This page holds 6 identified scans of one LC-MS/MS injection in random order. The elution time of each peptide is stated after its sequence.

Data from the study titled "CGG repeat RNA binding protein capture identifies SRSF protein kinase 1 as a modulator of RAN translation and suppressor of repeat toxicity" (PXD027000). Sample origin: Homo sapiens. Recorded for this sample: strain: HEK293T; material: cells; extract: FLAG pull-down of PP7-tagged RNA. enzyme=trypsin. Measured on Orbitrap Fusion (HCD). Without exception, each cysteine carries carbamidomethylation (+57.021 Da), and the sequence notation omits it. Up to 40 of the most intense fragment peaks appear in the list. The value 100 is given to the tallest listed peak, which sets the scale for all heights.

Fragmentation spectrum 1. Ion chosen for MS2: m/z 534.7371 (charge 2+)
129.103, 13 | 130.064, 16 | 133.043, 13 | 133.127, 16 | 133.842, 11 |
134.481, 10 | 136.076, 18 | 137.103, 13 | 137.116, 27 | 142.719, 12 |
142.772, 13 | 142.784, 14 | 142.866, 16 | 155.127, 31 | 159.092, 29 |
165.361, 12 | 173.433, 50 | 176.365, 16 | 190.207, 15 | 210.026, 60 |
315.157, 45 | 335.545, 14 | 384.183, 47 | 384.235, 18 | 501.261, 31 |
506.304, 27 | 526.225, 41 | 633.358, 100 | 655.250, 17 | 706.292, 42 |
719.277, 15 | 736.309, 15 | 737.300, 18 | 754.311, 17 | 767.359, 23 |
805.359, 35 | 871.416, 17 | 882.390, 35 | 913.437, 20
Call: WDHESVCK[+8.0142]
Assignment confidence: 0.99
Alternative assignments: none close
Ions assigned: 133.043 [C(cam) immonium]; 137.116 [y1-18]; 155.127 [y1]; 159.092 [W immonium]; 315.157 [y2]; 384.183 [y6^2]; 501.261 [y4]; 526.225 [precursor-17^2]; 655.250 [b5]; 736.309 [b6-18]; 754.311 [b6]; 767.359 [y6]; 882.390 [y7]
RT (min): 48.9

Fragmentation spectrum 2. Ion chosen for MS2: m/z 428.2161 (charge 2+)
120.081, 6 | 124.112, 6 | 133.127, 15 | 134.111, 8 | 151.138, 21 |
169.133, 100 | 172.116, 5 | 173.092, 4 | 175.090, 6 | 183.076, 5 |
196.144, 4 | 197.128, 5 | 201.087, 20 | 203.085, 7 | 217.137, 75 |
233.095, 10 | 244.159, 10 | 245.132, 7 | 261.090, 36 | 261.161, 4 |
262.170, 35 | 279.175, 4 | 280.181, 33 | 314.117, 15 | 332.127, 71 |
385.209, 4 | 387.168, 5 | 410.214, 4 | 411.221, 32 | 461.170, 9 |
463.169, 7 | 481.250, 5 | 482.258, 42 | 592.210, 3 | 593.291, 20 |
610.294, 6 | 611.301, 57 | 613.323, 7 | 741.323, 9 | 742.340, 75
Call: IMEAMEK[+4.0251]
Assignment confidence: 0.99
Alternative assignments: none close
Ions assigned: 133.127 [y1-18]; 134.111 [y1-17]; 151.138 [y1]; 173.092 [internal EA-28]; 175.090 [internal AM-28]; 183.076 [internal EA-18]; 201.087 [internal EA]; 203.085 [internal AM]; 217.137 [a2]; 233.095 [internal ME-28]; 245.132 [b2]; 261.090 [internal ME]; 262.170 [y2-18]; 280.181 [y2]; 314.117 [internal MEA-18]; 332.127 [internal MEA]; 411.221 [y3]; 461.170 [internal EAME]; 463.169 [internal MEAM]; 482.258 [y4]; 593.291 [y5-18]; 611.301 [y5]; 742.340 [y6]
RT (min): 61.0

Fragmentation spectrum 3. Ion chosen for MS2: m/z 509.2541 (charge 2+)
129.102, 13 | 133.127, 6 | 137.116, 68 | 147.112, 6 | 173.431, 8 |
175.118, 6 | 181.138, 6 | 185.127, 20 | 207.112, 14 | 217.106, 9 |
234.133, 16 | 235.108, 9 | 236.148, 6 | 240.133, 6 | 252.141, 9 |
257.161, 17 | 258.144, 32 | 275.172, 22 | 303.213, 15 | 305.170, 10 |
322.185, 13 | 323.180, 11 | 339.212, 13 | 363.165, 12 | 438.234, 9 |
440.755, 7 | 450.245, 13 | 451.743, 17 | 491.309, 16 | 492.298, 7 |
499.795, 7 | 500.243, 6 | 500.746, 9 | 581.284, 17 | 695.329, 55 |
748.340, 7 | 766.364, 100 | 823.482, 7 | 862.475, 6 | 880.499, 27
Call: DK[+8.0142]ANMQHR[+10.0083]
Assignment confidence: 0.99
Alternative assignments: none close
Ions assigned: 185.127 [y1]; 234.133 [b2-18]; 252.141 [b2]; 305.170 [b3-18]; 322.185 [y2]; 323.180 [b3]; 450.245 [y3]; 451.743 [y7^2]; 581.284 [y4]; 695.329 [y5]; 766.364 [y6]
RT (min): 30.8

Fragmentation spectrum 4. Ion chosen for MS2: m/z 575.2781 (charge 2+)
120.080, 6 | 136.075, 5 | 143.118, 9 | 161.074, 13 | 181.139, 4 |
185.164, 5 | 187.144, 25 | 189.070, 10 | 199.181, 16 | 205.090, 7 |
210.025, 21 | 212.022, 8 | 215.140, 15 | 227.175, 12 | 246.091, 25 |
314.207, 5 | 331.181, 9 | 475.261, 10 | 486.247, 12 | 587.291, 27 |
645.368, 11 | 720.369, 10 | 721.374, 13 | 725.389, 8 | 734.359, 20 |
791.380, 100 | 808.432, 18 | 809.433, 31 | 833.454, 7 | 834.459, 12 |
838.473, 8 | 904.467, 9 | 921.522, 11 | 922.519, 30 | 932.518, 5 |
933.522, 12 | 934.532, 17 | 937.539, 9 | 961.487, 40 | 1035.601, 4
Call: GMGLGFTSSMR[+6.0201]
Assignment confidence: 0.99
Alternative assignments: none close
Ions assigned: 120.080 [F immonium]; 161.074 [a2]; 181.139 [y1]; 189.070 [b2]; 246.091 [b3]; 486.247 [y4]; 587.291 [y5]; 734.359 [y6]; 791.380 [y7]; 904.467 [y8]; 961.487 [y9]
RT (min): 104.3

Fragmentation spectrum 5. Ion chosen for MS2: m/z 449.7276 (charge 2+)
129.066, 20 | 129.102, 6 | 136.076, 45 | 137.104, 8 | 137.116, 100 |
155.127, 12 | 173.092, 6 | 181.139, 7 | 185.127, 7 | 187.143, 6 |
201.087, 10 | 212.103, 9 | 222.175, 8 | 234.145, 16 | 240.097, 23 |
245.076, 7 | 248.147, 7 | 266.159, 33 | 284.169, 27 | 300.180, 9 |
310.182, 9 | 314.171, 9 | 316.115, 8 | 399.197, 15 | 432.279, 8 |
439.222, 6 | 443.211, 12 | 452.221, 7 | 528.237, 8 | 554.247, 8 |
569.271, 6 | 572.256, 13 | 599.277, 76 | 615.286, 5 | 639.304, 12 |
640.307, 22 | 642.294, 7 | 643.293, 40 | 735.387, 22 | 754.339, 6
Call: YK[+8.0142]AEDEK[+8.0142]
Assignment confidence: 0.99
Alternative assignments: none close
Ions assigned: 136.076 [Y immonium]; 137.116 [y1-18]; 155.127 [y1]; 266.159 [y2-18]; 284.169 [y2]; 300.180 [b2]; 316.115 [internal AED]; 399.197 [y3]; 452.221 [internal K[+8.0142]AED]; 528.237 [y4]; 599.277 [y5]; 615.286 [b5]; 735.387 [y6]
RT (min): 33.1

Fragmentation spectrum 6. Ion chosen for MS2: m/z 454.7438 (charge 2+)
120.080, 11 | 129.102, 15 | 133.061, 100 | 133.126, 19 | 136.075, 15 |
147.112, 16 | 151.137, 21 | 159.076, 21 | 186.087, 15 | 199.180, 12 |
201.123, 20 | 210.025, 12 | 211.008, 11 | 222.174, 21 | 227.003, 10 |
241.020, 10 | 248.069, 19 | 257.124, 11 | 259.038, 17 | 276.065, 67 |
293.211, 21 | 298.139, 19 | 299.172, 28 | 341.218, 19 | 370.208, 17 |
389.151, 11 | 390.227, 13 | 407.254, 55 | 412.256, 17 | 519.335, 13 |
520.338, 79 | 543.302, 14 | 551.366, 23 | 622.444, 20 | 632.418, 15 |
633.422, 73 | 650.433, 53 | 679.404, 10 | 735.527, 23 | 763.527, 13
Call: DCLINAAK[+4.0251]
Assignment confidence: 0.99
Alternative assignments: none close
Ions assigned: 133.126 [y1-18]; 151.137 [y1]; 222.174 [y2]; 248.069 [a2]; 257.124 [internal NAA]; 276.065 [b2]; 293.211 [y3]; 299.172 [internal INA]; 341.218 [internal LIN]; 370.208 [internal INAA]; 389.151 [b3]; 390.227 [y4-17]; 407.254 [y4]; 412.256 [internal LINA]; 520.338 [y5]; 633.422 [y6]
RT (min): 71.3